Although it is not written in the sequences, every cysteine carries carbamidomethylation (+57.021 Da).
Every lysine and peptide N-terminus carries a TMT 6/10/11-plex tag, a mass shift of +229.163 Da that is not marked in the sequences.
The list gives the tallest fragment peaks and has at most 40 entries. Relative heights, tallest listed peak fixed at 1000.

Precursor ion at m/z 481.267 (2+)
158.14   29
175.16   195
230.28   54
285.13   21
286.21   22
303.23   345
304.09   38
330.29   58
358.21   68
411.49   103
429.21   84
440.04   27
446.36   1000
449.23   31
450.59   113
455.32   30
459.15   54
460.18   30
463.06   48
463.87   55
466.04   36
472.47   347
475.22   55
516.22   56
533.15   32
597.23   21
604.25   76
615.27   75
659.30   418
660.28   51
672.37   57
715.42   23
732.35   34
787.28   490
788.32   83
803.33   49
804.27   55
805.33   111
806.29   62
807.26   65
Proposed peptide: QASVGDR (0.99)
Mods: only the fixed ones | Calculated mass: 960.5191 Da | Share of listed intensity explained: 56% | Cleavages seen: 6 of 6 | Source protein: Potassium voltage-gated channel subfamily KQT member 5 (Kcnq5, Q9JK45) | Organism: Mus musculus | Measured neutral mass: 960.519 Da
Identified fragments: 446.36 (y4), 787.28 (b6), 472.47 (p-H2O(2+)), 175.16 (y1), 429.21 (b2), 788.32 (b6+i), 604.25 (y6), 615.27 (b4), 358.21 (b1), 672.37 (b5), 533.15 (y5), 158.14 (y1-NH3), 597.23 (b4-H2O)

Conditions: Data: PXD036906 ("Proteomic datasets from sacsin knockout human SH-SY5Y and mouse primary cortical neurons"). The sample is from Mus musculus. The proteins underwent trypsin digestion. Peptides were fragmented with CID. Fragment m/z values are accurate only to about 0.5.